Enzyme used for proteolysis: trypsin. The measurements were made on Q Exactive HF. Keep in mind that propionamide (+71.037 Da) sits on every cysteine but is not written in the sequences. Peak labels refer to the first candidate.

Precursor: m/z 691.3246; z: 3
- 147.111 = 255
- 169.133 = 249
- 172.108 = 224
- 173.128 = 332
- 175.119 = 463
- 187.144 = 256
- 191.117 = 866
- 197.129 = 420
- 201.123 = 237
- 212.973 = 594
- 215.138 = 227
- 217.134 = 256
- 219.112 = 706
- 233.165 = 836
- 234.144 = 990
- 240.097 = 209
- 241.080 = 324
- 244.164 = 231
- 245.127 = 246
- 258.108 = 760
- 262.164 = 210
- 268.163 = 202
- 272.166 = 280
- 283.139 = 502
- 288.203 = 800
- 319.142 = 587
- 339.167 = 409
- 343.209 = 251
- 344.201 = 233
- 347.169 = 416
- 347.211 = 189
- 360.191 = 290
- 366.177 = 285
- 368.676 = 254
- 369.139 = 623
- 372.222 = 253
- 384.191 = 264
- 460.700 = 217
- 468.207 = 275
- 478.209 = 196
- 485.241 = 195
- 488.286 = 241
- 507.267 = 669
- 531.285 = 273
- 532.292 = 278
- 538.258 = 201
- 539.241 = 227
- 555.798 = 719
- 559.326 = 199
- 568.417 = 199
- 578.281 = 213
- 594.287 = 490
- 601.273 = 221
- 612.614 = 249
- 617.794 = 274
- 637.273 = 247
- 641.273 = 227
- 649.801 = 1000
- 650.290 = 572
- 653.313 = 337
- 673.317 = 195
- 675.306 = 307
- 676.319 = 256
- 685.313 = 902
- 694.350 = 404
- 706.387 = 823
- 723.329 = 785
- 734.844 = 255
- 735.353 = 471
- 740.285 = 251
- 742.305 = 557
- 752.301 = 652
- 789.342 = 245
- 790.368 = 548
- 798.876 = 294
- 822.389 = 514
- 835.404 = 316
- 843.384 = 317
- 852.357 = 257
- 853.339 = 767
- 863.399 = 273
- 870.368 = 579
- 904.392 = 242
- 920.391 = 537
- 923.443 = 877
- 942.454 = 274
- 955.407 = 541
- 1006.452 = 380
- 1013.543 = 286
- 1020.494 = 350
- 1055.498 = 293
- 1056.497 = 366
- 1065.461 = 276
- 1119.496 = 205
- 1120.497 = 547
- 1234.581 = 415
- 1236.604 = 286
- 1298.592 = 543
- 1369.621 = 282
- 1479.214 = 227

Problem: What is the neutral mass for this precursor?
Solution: 2070.952 Da, the result of (m/z minus 1.00728) times 3.

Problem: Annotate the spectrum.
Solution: 649.801 y11^2+; 234.144 y2; 685.313 y12^2+; 191.117 a2; 219.112 b2; 790.368 y14-17^2+; 1298.592 y11; 955.407 y8; 347.169 b3; 1234.581 y11-64; 653.313 y12-64^2+; 798.876 y14^2+; 1369.621 y12; 617.794 y11-64^2+; 863.399 y15^2+; 676.319 y12-18^2+; 734.844 y13^2+; 147.111 y1; 740.285 y6; 641.273 y11-17^2+; 601.273 y10^2+; 268.163 int VAP; 478.209 y4

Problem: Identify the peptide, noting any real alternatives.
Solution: FAQEQVAPFVSKM(ox)DEDSK [0.99]

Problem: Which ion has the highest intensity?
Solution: The peak at m/z 649.801 is y11^2+: the last 11 residues (PFVSKMDEDSK), charge 2+.

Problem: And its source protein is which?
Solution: Short/branched chain specific acyl-CoA dehydrogenase, mitochondrial (ACADSB, Q5EAD4), residues 71 to 88.

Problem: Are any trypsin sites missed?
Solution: The enzyme failed to cut after K12, giving a count of 1.

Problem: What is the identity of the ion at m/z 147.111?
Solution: The peak at m/z 147.111 comes from y1, that is, the last residue (K), charge 1+.